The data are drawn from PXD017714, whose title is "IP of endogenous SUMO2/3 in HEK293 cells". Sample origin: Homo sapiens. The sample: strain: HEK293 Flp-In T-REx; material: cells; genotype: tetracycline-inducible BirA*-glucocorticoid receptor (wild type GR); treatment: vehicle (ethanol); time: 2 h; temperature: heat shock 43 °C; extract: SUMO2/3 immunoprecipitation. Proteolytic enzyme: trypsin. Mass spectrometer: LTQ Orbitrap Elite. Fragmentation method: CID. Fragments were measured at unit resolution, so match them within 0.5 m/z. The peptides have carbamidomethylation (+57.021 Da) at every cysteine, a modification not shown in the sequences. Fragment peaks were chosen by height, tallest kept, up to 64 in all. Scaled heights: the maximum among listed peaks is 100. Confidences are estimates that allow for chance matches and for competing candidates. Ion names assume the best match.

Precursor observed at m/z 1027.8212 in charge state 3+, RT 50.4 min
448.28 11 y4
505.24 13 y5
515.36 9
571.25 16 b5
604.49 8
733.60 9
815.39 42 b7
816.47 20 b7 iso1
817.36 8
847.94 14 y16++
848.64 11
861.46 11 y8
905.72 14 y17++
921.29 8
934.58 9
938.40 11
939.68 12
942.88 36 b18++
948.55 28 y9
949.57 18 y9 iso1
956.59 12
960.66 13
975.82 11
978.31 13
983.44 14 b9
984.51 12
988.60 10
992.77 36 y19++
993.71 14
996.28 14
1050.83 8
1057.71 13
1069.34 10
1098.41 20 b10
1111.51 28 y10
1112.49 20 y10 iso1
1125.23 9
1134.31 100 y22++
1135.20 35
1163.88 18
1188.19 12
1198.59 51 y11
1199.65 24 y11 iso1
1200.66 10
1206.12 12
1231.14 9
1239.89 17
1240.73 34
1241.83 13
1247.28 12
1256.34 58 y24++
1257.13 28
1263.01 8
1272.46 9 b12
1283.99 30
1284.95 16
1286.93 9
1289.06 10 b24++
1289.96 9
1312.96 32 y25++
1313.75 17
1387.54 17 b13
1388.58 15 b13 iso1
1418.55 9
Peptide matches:
1. WAAELPFPADSSDPASQLSYSQEVGGPFK: 0.99
Molecular formula: C140H201N33O46 | Theoretical neutral mass: 3080.4403 Da | Precursor mass error: +0.5 ppm | Explained intensity: 56% | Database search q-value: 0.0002 | Protein match: Forkhead box protein M1 (FOXM1, Q08050) | Observed mass: 3080.442 Da